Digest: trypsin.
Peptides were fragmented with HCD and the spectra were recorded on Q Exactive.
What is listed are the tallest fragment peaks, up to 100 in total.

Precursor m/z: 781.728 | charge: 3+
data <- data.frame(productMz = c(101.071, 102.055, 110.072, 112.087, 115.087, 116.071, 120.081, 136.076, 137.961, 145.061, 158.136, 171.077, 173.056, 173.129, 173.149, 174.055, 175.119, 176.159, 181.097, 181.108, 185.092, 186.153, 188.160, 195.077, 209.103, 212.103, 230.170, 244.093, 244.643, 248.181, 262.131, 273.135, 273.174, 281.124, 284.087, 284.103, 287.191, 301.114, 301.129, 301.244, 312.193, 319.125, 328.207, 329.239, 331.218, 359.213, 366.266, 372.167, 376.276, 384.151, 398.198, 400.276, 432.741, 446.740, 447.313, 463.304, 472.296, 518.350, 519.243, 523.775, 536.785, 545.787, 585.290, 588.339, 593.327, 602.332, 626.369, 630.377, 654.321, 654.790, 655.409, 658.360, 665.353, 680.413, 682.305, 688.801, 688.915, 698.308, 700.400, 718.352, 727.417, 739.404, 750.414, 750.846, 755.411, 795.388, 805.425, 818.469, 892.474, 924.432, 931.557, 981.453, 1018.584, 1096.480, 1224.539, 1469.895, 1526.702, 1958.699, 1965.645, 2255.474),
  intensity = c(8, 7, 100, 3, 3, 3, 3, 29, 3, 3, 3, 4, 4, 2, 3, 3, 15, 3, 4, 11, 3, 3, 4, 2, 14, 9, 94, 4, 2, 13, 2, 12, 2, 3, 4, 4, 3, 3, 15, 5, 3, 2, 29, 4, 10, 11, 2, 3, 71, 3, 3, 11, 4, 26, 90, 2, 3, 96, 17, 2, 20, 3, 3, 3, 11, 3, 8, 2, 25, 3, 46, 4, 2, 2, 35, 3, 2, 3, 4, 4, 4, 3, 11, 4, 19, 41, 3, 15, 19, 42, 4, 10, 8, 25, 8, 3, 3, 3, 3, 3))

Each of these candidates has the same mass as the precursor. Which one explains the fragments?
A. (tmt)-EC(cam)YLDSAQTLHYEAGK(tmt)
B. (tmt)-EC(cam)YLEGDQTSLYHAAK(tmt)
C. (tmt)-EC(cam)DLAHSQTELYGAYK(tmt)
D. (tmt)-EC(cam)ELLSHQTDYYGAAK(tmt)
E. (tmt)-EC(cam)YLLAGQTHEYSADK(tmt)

Option B. Matching the b and y ions to the spectrum gives 5 for A, 16 for B, 3 for C, 5 for D and 7 for E.

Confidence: 99%
Ion assignments:
101.071  imm Q
102.055  imm E
110.072  imm H
136.076  imm Y
145.061  internal GD-CO
173.056  internal GD
181.108  internal HA-CO
209.103  internal HA
230.170  cleaved tag
244.093  internal DQ
273.135  internal YH-CO
301.114  internal GDQ
301.129  internal YH
328.207  y4++
331.218  a1+
359.213  b1+
372.167  internal YHA
376.276  y1+
447.313  y2+
518.350  y3+
519.243  b2+
655.409  y4+
682.305  b3+
795.388  b4+
818.469  y5+
924.432  b5+
931.557  y6+
981.453  b6+
1018.584  y7+
1096.480  b7+
1224.539  b8+